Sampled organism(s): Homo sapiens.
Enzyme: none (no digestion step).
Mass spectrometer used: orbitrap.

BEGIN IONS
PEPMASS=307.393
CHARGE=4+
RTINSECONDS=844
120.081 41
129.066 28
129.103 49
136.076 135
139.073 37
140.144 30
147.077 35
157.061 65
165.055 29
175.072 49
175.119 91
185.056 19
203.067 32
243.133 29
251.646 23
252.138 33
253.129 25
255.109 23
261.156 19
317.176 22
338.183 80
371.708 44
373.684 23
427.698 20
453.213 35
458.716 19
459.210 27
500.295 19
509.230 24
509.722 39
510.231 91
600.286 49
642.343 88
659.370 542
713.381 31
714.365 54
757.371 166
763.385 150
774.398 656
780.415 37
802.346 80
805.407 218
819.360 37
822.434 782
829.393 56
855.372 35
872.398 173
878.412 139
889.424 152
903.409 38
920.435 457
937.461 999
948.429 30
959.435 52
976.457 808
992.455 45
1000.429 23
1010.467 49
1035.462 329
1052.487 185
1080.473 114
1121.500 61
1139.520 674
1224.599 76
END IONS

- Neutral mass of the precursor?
  Mass (neutral) 1225.543 Da, computed as (m/z − 1.00728) × 4.

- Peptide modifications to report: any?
  No, nothing to report.

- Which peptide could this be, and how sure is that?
  #1 SSDDRRGDRY: high

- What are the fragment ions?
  {"136.08": "Y immonium", "147.08": "a2", "157.06": "b2-H2O", "175.07": "b2", "185.06": "SD-H2O internal", "203.07": "SD internal", "338.18": "y2", "453.21": "y3", "510.23": "y4", "805.41": "y6-NH3", "822.43": "y6", "920.44": "y7-NH3", "937.46": "y7", "1035.46": "y8-NH3", "1052.49": "y8", "1121.50": "y9-H2O", "1139.52": "y9"}

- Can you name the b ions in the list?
  b2.

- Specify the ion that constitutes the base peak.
  m/z 937.461 is labelled y7, which refers to the last 7 residues (DRRGDRY), charge 1+.

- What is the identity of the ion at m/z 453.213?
  m/z 453.213 is identified as y3, representing the last 3 residues (DRY), charge 1+.